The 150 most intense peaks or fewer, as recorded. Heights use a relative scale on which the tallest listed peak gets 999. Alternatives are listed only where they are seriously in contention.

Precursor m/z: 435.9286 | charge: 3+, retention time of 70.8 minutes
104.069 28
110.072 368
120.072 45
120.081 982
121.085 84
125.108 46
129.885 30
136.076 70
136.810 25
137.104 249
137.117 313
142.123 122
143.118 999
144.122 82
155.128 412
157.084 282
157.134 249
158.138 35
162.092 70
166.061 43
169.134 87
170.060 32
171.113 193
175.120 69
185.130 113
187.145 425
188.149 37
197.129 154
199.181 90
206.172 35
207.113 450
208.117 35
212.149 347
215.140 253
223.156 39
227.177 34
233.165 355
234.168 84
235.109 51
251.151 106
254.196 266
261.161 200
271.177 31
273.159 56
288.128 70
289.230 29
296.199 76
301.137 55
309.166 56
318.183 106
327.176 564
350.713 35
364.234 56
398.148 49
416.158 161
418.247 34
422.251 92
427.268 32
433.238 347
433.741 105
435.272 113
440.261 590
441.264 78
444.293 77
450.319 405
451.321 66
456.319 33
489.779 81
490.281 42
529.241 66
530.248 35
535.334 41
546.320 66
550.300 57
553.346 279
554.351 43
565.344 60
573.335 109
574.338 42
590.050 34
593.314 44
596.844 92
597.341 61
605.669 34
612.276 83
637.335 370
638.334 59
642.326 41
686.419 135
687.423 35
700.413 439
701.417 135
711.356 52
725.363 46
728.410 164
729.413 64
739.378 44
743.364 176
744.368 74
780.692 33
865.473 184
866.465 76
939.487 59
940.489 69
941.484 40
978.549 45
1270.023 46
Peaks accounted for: a2 (187.15), y1 (155.13), y4 (450.32), imm H (110.07), y7 2+ (433.24), y1-H2O (137.12), y2 (254.20), b2 (215.14), y7 (865.47), y6 (728.41), HYD internal (416.16), b2-H2O (197.13), y7 2+ 13C (433.74), y10 2+ (596.84), y8 2+ (489.78), PVV internal (296.20), imm Y (136.08), LHYD internal (529.24), y4 13C (451.32), y9 2+ (546.32), y6 13C (729.41), y10 2+ 13C (597.34), y5 (565.34), LLH internal (364.23), y8 (978.55), y8 2+ 13C (490.28), a2 13C (188.15), LHYD internal 13C (530.25)
Peptide matches:
1. LTLLHYDPVVK[+8.0142] - 0.99
PTMs: a heavy SILAC label on K11; Elemental formula: C56[13C]6H100N12[15N]2O16; Theoretical neutral mass: 1304.7584 Da; Matched intensity: 30%; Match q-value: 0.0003; Source protein: Large ribosomal subunit protein bL33m (MRPL33, O75394); Taxon: Homo sapiens; Neutral mass: 1304.764 Da

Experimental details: In terms of species, the sample is from Homo sapiens. The sample: strain: SNU-16; material: cells; health: stomach cancer; fraction: fraction 6. Proteins were cut into peptides with trypsin. Which instrument and fragmentation? Q Exactive and HCD.